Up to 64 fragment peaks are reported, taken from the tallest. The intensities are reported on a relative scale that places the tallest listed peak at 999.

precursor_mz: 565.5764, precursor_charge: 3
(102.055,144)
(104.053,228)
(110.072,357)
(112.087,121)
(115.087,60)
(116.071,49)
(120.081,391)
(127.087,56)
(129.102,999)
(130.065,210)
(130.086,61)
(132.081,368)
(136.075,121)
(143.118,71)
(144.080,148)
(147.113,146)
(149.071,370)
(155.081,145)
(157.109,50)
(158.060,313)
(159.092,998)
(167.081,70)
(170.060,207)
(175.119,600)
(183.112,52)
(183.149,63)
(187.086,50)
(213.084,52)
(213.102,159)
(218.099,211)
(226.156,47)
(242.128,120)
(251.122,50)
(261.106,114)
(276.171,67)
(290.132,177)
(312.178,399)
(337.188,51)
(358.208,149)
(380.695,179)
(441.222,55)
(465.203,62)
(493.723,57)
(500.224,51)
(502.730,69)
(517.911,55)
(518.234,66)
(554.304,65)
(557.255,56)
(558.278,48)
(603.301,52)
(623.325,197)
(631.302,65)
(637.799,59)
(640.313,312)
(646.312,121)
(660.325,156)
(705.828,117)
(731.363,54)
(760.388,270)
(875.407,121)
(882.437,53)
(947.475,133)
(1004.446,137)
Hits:
1) WMFKEDHS[Phospho]LEHR - 0.99
Mods: phosphorylation on S8 | Formula: C72H104N21O23PS | Calculated mass: 1693.7072 Da | Mass error: +0.1 ppm | Explained intensity: 47% | Bonds covered: 4 of 11 | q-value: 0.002 | Species: Homo sapiens | Measured neutral mass: 1693.707 Da | Stretches of unproven order: W1-S8
Identified fragments:
102.055,Imm-E
104.053,Imm-M
110.072,Imm-H
112.087,Imm-R-NH3
120.081,Imm-F
157.109,y1-H2O
159.092,Imm-W
175.119,y1
276.171,int(FK)
290.132,a2
312.178,y2
380.695,y6-H3PO4^2+
441.222,y3
502.730,y8-H3PO4^2+
554.304,y4
623.325,y5-H3PO4
640.313,y10-H3PO4^2+
705.828,y11-H3PO4^2+
760.388,y6-H3PO4
875.407,y7-H3PO4
1004.446,y8-H3PO4

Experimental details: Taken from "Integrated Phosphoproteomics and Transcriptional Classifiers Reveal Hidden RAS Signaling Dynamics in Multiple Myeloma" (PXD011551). This sample is of Homo sapiens origin. Recorded for this sample: health: multiple myeloma; strain: AMO-1; extract: phosphopeptide enrichment (Fe3+-IMAC). Enzyme used for proteolysis: trypsin. Fragment spectra were generated by HCD and measured on Q Exactive Plus.